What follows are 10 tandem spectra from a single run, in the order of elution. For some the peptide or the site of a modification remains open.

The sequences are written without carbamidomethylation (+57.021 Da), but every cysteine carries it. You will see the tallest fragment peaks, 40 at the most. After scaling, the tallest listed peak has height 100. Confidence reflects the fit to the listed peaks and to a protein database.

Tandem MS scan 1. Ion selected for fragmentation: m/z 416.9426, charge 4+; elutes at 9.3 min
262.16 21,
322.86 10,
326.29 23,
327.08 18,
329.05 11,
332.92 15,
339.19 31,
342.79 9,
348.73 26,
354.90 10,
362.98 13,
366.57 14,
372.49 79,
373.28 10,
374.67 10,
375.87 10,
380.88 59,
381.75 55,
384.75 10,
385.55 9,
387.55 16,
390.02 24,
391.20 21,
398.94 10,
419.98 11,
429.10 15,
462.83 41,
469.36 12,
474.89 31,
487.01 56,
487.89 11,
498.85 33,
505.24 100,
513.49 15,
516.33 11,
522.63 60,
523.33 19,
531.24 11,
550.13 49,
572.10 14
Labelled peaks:
* 262.16 = y2
* 474.89 = y12^3
* 498.85 = y9^2
* 505.24 = y4
* 531.24 = b9^2
Assignment: QDHCKPSHAVNESR (0.99)

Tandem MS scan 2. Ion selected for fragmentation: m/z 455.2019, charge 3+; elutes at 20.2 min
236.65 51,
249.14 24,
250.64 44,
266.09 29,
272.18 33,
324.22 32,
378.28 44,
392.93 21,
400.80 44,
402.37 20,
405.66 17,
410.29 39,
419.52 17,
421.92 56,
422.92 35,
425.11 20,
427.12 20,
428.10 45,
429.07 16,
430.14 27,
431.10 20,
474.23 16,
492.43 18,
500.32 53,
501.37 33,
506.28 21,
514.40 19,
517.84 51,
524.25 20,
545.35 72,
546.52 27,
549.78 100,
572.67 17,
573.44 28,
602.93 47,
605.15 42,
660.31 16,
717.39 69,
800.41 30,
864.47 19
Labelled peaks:
* 249.14 = b2-17
* 250.64 = b4^2
* 266.09 = b2
* 272.18 = y2
* 324.22 = b5^2
* 410.29 = b7^2
* 492.43 = y8-18^2
* 500.32 = b4
* 545.35 = y4
* 546.52 = y4 isotope
* 549.78 = y9^2
* 660.31 = y5
* 717.39 = y6
* 864.47 = y7
Assignment: HQPHM[+15.9949]GDSWPR (0.99)

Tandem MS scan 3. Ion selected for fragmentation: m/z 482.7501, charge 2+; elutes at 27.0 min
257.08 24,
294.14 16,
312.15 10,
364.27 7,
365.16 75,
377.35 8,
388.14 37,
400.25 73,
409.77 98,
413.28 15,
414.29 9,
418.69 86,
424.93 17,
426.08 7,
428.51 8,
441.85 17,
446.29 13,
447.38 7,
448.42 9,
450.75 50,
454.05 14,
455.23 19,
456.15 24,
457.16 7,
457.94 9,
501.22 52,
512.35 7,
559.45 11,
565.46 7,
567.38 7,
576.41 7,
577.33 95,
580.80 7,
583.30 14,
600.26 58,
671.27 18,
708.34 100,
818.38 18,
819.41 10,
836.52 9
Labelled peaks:
* 257.08 = b3
* 294.14 = y2
* 365.16 = y3
* 388.14 = b4
* 418.69 = y7^2
* 501.22 = b5
* 577.33 = y5
* 583.30 = b6-17
* 600.26 = b6
* 671.27 = b7
* 708.34 = y6
* 818.38 = b8
* 836.52 = y7
Assignment: GAQMIVAM[+15.9949]K (0.99)

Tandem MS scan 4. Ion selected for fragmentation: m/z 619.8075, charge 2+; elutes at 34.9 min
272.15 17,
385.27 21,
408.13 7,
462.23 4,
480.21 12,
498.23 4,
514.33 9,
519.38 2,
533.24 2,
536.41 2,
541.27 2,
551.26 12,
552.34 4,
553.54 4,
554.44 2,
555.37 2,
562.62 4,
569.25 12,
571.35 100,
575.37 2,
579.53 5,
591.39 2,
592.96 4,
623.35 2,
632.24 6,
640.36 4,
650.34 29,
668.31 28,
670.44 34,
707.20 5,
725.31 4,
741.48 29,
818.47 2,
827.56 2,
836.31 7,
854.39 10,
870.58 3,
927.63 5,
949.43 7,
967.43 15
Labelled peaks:
* 272.15 = y2
* 514.33 = y9^2
* 571.35 = y5
* 640.36 = a6
* 650.34 = b6-18
* 668.31 = b6
* 870.58 = b8
* 949.43 = b9-18
* 967.43 = b9
Assignment: NPEKAQDSPPR (0.95)

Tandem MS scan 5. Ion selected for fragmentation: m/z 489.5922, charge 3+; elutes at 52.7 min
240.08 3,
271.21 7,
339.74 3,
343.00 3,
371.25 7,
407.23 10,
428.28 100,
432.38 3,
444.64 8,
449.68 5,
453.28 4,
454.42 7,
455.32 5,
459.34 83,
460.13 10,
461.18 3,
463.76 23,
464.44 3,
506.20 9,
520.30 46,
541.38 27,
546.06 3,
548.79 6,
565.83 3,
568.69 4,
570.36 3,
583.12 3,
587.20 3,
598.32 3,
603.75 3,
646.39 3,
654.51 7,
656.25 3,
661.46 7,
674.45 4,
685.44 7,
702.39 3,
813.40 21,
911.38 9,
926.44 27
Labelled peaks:
* 428.28 = b4 or b8^2
* 463.76 = y8^2 or b9^2
* 520.30 = y9^2
* 541.38 = y4 or b5
* 926.44 = y8 or b9
Assignment: QDLALQDAAHKTR (0.45); else something unlisted (0.55)

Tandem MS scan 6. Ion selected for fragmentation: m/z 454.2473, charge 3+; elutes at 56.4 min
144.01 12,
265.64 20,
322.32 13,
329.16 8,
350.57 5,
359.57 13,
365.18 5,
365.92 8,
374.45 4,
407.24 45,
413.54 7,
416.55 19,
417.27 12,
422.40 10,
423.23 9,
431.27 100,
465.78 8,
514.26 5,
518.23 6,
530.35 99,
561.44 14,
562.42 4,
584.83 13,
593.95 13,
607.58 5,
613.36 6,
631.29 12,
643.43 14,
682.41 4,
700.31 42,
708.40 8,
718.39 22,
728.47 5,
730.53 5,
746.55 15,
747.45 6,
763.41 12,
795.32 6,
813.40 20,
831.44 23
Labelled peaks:
* 265.64 = y5^2
* 322.32 = y6^2
* 359.57 = b7^2
* 365.92 = y7^2
* 407.24 = b8-18^2
* 416.55 = b8^2
* 422.40 = y8^2
* 431.27 = y4
* 465.78 = b9^2
* 518.23 = b5
* 530.35 = y5
* 584.83 = y11-18^2
* 593.95 = y11^2
* 613.36 = b6-18
* 631.29 = b6
* 643.43 = y6
* 700.31 = b7-18
* 718.39 = b7
* 730.53 = y7
* 813.40 = b8-18
* 831.44 = b8
Assignment: SSLDDLSIVGQVK (0.99)

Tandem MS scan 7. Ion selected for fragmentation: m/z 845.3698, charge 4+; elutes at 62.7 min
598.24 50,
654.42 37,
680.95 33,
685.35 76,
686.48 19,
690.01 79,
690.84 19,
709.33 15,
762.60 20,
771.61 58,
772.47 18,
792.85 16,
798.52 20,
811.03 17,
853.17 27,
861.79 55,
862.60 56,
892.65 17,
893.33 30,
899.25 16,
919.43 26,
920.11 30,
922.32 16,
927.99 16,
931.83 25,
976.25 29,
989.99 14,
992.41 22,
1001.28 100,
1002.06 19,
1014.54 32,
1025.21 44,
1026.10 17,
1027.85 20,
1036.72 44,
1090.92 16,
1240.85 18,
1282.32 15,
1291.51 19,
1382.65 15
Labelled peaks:
* 598.24 = y4
* 654.42 = b11^2
* 685.35 = y5
* 686.48 = y5 isotope
* 690.01 = b12^2
* 771.61 = b13^2
* 798.52 = y6
* 853.17 = y15-18^2
* 861.79 = y15^2
* 899.25 = y7
* 919.43 = y16^2
* 1001.28 = y17^2
* 1014.54 = y8
* 1025.21 = b18^2
* 1036.72 = y18^2
* 1090.92 = b19^2
* 1240.85 = b22^2
* 1282.32 = b23-18^2
* 1291.51 = b23^2
Assignment: YFHCPADSSELAYDPPVVMNADTLSYCQK (0.90)

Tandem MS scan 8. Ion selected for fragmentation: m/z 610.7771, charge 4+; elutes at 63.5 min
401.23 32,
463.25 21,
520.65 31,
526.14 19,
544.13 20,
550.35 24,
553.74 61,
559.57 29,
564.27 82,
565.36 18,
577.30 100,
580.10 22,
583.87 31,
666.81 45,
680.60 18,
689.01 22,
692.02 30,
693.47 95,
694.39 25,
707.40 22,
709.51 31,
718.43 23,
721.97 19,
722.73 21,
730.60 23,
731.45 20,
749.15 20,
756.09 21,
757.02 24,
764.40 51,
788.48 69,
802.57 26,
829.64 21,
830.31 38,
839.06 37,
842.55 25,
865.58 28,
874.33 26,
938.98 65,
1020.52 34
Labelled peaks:
* 401.23 = y3
* 463.25 = b8^2
* 520.65 = b9^2
* 564.27 = y4
* 565.36 = y4 isotope
* 666.81 = b11^2
* 693.47 = y5
* 694.39 = y5 isotope
* 721.97 = b12-18^2
* 730.60 = b12^2
* 764.40 = y6
* 788.48 = b13^2
* 839.06 = b14^2
* 842.55 = y14-18^2
* 865.58 = y7 or b15-18^2
* 874.33 = b15^2
* 938.98 = b16^2
* 1020.52 = b17^2
Assignment: IDHFPEDADYEQDTAEYLLR (0.90)

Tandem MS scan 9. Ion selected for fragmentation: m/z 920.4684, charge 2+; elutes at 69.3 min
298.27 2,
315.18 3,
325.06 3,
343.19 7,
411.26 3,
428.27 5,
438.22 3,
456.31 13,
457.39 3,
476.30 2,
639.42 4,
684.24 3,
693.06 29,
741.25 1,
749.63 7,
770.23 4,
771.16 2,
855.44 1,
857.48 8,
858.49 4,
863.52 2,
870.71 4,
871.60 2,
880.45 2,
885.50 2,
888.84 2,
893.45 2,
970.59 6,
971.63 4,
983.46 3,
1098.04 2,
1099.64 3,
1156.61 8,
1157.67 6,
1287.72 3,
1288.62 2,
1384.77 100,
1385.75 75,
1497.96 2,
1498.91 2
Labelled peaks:
* 315.18 = a4
* 325.06 = b4-18
* 343.19 = b4
* 428.27 = a5
* 438.22 = b5-18
* 456.31 = b5
* 457.39 = b5 isotope
* 476.30 = y4
* 639.42 = y5
* 693.06 = y12^2
* 749.63 = y13^2
* 770.23 = y6
* 771.16 = y6 isotope
* 857.48 = y7
* 858.49 = y7 isotope
* 870.71 = b9
* 871.60 = b9 isotope
* 970.59 = y8
* 971.63 = y8 isotope
* 983.46 = b10
* 1099.64 = y9
* 1156.61 = y10
* 1157.67 = y10 isotope
* 1287.72 = y11
* 1288.62 = y11 isotope
* 1384.77 = y12
* 1385.75 = y12 isotope
* 1497.96 = y13
* 1498.91 = y13 isotope
Assignment: ITGAIPMGELSMYTLSR (0.99)

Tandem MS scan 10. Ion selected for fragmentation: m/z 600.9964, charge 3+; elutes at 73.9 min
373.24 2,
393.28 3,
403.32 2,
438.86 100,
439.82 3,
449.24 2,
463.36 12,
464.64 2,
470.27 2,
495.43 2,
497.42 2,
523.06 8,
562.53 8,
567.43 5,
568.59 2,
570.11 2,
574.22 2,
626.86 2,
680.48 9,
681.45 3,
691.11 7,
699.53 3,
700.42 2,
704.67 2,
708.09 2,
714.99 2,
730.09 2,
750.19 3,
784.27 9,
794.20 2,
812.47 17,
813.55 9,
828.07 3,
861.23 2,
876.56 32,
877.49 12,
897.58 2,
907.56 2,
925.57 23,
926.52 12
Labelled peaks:
* 438.86 = y7^2
* 463.36 = b8^2
* 495.43 = y8^2
* 567.43 = y4
* 568.59 = y4 isotope
* 680.48 = y5
* 699.53 = b6
* 812.47 = b7
* 813.55 = b7 isotope
* 828.07 = b14^2
* 876.56 = y7
* 877.49 = y7 isotope
* 925.57 = b8
* 926.52 = b8 isotope
Assignment: MDELLPLIPVLEQYK (0.90)

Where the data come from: The study covers Mus musculus and Rattus norvegicus. Experimental condition: method: Orbitrap Elite, nanoLC-MS/MS, CID top-10, positive; genotype: wild type; treatment: affinity purification with anti-GluA1-4 antibody mix. Enzyme used for proteolysis: trypsin. The technique used to fragment the peptides was CID. Fragment masses are of low resolution, good to about 0.5 m/z.